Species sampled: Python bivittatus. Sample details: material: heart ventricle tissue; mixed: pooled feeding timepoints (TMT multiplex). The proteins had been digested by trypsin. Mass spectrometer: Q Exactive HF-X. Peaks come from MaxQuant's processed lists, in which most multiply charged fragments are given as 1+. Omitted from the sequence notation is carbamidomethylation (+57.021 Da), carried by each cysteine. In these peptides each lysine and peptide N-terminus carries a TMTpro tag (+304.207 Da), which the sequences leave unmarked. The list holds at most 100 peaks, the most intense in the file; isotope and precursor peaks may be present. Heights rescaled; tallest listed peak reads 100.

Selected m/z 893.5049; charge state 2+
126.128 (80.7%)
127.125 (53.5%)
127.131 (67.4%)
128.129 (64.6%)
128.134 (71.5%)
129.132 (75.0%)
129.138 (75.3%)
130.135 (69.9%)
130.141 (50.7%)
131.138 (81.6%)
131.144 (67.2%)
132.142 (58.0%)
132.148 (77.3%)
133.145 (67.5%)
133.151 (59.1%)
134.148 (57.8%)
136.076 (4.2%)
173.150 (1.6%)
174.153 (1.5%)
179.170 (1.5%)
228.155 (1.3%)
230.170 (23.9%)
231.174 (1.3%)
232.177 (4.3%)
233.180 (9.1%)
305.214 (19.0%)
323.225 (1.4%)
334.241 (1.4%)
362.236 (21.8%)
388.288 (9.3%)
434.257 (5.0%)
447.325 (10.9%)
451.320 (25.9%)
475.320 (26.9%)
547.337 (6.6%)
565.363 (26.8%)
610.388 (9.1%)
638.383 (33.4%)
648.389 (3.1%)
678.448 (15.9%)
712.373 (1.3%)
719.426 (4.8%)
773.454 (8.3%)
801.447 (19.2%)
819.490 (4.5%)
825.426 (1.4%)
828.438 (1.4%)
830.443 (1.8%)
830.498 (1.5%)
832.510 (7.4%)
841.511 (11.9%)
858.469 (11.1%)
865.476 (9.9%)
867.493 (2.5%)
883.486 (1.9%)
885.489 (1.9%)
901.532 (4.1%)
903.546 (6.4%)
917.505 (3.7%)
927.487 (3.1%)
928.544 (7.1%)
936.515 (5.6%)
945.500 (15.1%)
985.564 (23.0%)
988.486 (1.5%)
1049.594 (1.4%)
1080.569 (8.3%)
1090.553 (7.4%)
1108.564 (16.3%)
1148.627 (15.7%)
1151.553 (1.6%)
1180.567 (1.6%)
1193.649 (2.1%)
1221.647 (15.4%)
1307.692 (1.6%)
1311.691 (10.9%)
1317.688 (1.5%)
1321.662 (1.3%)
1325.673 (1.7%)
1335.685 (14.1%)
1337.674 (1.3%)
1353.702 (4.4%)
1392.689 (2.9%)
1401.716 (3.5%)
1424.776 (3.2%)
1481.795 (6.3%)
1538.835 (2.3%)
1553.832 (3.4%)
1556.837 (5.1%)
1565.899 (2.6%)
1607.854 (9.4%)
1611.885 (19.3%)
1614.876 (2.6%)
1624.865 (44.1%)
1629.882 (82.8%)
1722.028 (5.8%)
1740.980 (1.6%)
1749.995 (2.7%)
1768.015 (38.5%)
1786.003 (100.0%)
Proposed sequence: GLYYGSYLNK
ID confidence: 0.99
PTMs: only the fixed ones
Explained intensity: 81%
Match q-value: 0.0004
Neutral mass: 1784.995 Da
Matched peaks: prec (1786.003) | reporter ion (131.138) | reporter ion (126.128) | reporter ion (132.148) | reporter ion (129.138) | reporter ion (129.132) | reporter ion (128.134) | reporter ion (130.135) | reporter ion (133.145) | reporter ion (127.131) | reporter ion (131.144) | reporter ion (128.129) | reporter ion (133.151) | reporter ion (132.142) | reporter ion (134.148) | reporter ion (127.125) | reporter ion (130.141) | b3 (638.383) | b2 (475.320) | y2 (565.363) | y1 (451.320) | y6 (985.564) | b1 (362.236) | b4 (801.447) | tag ion (305.214) | b7 (1108.564) | y3 (678.448) | y7 (1148.627) | b8 (1221.647) | b6 (945.500) | b9 (1335.685) | y4 (841.511) | b5 (858.469) | y8 (1311.691) | a2 (447.325) | a3 (610.388) | a4 (773.454) | a7 (1080.569) | b7-H2O (1090.553) | y5 (928.544) | Y immonium (136.076) | a6 (917.505) | y9 (1424.776) | b6-H2O (927.487) | a8 (1193.649) | a9 (1307.692) | b9-H2O (1317.688) | a1 (334.241)